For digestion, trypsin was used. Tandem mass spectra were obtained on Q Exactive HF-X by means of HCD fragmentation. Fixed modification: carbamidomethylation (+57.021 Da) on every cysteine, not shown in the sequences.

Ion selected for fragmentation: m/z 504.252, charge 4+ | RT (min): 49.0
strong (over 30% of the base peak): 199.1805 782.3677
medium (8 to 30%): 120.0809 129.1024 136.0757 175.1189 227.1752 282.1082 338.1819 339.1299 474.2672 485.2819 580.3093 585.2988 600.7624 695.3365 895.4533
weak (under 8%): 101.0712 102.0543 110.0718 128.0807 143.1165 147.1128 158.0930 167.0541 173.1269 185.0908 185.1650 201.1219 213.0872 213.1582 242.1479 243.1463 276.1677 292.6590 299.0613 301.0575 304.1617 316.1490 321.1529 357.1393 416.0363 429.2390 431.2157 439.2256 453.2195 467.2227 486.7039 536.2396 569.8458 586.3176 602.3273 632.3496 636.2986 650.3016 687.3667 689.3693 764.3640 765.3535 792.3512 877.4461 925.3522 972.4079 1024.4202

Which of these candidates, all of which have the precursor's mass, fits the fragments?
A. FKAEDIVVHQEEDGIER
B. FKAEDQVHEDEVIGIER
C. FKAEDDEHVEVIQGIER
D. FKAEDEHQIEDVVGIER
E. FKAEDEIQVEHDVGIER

C: FKAEDDEHVEVIQGIER. b and y ions with a match: 4 for A, 4 for B, 10 for C, 4 for D and 4 for E.

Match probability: 0.99
Peaks accounted for: 101.07 -> imm Q; 102.05 -> imm E; 110.07 -> imm H; 120.08 -> imm F; 158.09 -> y1-17; 175.12 -> y1; 276.17 -> b2; 292.66 -> y5-18^2+; 304.16 -> y2; 474.27 -> y4; 486.70 -> b8^2+; 536.24 -> b9^2+; 585.30 -> y5-17; 600.76 -> b10^2+; 602.33 -> y5; 650.30 -> b11^2+; 972.41 -> b8